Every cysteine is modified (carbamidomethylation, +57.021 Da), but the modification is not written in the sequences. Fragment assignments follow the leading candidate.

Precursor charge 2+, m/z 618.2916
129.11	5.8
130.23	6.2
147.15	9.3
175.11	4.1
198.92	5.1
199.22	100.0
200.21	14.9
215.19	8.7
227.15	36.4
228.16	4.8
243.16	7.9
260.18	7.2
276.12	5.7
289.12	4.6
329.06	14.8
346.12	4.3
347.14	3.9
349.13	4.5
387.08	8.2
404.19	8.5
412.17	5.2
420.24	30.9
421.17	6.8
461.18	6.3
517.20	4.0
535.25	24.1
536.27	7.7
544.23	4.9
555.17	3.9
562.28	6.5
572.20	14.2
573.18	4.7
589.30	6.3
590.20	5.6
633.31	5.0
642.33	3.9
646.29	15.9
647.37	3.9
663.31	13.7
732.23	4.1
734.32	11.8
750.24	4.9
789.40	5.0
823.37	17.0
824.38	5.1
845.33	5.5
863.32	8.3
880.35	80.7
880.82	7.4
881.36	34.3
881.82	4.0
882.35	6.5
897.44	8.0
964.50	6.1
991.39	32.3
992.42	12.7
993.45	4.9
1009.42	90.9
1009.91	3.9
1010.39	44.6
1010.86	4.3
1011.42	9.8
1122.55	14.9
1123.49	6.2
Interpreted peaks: 129.11 is y1-H2O; 147.15 is y1; 199.22 is a2; 227.15 is b2; 243.16 is y2-NH3; 260.18 is y2; 412.17 is y6²⁺; 420.24 is y3; 421.17 is y3 13C; 517.20 is y4-H2O; 535.25 is y4; 536.27 is y4 13C; 646.29 is y5-NH3; 647.37 is y5-NH3 13C; 663.31 is y5; 823.37 is y6; 824.38 is y6 13C; 863.32 is y7-NH3; 880.35 is y7; 1009.42 is y8; 1122.55 is y9; 1123.49 is y9 13C
Candidate peptides:
1. LLEGCQDCLK | 99%
Modifications: only the fixed ones
Elemental formula: C50H86N14O18S2
Calculated monoisotopic mass: 1234.5686 Da
Bonds covered: 9 of 9
Protein: 6,7-dimethyl-8-ribityllumazine synthase (ribH, Q115U3)
Neutral mass: 1234.569 Da
Order not shown by the fragments: none

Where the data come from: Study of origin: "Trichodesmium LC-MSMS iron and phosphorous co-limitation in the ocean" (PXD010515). Material from Trichodesmium erythraeum IMS101 was analysed. Sample details: strain: IMS101. Digestion protease: trypsin. The data come from Orbitrap Fusion. Low-resolution MS/MS; allow 0.5 m/z on fragment masses.